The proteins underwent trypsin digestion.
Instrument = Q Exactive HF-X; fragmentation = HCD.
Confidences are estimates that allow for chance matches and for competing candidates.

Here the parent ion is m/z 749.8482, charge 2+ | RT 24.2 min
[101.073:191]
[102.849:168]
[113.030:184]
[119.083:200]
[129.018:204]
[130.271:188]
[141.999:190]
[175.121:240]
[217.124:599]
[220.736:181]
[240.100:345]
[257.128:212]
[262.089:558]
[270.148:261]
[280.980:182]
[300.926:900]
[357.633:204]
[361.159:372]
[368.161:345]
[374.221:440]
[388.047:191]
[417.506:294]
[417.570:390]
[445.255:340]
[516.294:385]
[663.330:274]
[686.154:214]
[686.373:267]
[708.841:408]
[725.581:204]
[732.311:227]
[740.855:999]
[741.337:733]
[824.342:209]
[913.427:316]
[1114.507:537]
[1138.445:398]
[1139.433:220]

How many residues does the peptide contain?
Number of residues: 13.

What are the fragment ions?
a1 = 101.073 | y1 = 175.121 | b2-NH3 = 240.100 | b2 = 257.128 | internal M(ox)AAA = 361.159 | b3-NH3 = 368.161 | y3 = 374.221 | y4 = 445.255 | y5 = 516.294 | y6 = 663.330 | precursor-NH3^2+ = 741.337 | y8 = 913.427 | y10 = 1114.507

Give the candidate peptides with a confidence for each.
QQQSNYSM(ox)AAAQR
Probability correct: 99%
Competing matches: none close

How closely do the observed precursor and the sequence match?
The m/z should be 749.8388 in theory, so the error is +12.5 ppm.

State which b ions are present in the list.
b2.

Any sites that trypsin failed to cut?
Missed cleavages: none.